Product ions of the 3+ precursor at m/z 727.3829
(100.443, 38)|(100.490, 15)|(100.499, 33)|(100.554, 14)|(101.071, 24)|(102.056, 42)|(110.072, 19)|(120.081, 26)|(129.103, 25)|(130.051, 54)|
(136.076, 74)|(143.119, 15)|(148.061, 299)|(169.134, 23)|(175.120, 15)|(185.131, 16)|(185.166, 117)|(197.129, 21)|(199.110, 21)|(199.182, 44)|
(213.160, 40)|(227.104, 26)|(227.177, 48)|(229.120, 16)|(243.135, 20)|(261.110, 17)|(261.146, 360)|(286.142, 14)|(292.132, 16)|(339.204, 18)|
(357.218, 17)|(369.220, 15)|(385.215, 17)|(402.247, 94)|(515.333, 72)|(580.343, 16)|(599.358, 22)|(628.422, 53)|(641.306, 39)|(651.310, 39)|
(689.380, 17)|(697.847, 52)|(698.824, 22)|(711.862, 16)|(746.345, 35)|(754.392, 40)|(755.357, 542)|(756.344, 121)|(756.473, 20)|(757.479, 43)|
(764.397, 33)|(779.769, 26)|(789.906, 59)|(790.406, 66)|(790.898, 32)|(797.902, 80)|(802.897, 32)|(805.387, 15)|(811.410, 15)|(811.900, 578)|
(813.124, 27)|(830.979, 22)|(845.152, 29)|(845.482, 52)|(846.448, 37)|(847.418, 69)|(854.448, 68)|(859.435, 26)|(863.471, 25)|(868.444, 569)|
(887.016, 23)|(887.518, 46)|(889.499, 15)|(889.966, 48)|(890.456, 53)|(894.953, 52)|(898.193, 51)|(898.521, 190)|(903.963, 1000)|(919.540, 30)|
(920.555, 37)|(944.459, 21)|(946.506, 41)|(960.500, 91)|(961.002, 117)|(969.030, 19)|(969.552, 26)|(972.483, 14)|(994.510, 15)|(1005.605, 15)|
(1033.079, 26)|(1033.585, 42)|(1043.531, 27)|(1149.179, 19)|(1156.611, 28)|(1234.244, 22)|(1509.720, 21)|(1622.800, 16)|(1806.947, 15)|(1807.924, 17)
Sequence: IDGVEHLVMREDDILAIIE [99%]
PTMs: none
Molecular formula: C95H158N24O32S
Mass error: +3.4 ppm
Share of listed intensity explained: 63%
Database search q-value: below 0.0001
Source protein: Co-chaperonin GroES (groES, Q72AL5)
Protein positions: 77-95
Observed mass: 2179.127 Da
Residues the ladder does not order: I1-D2, E5-H6, R10-D12
Peak assignments:
imm(E): 102.056
imm(H): 110.072
y1-H2O: 130.051
y1: 148.061
internal LA: 185.131
internal IL-CO: 199.182
internal IL: 227.177
b2: 229.120
y2-H2O: 243.135
y2: 261.146
b3: 286.142
a4: 357.218
b4: 385.215
b6: 651.310
b12²⁺: 697.847
b13-H2O²⁺: 746.345
b13²⁺: 755.357
b7: 764.397
b14-H2O²⁺: 802.897
b14²⁺: 811.900
b15-H2O²⁺: 859.435
b8: 863.471
b15²⁺: 868.444
y15-NH3²⁺: 889.966
b16-H2O²⁺: 894.953
b16²⁺: 903.963
b17²⁺: 960.500
b17²⁺ 13C: 961.002
b9: 994.510
b13: 1509.720
b14: 1622.800
b16: 1806.947
Probably co-isolated: LVPEGIVGRVPVKGPVADSLYQLIGGLR, 4+, precursor 726.43. Ions: y1 175.120, b2 213.160, y4 402.247, y5 515.333, y6 628.422, y7 756.473, y8 919.540

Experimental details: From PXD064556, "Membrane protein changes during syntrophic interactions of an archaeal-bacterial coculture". The study's record names Nitratidesulfovibrio vulgaris str. Hildenborough and Methanococcus maripaludis S2. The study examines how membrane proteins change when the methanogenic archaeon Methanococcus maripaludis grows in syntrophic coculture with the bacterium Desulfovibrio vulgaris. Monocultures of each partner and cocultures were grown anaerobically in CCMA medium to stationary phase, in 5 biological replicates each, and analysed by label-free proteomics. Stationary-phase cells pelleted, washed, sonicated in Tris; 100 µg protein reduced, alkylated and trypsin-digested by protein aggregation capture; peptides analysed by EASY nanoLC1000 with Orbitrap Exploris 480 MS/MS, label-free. Conditions of this sample: material: whole cells; medium: CCMA medium, anaerobic, 37 °C; time: stationary phase. Cleaved with trypsin. Which instrument and fragmentation? Orbitrap Exploris 480 and HCD.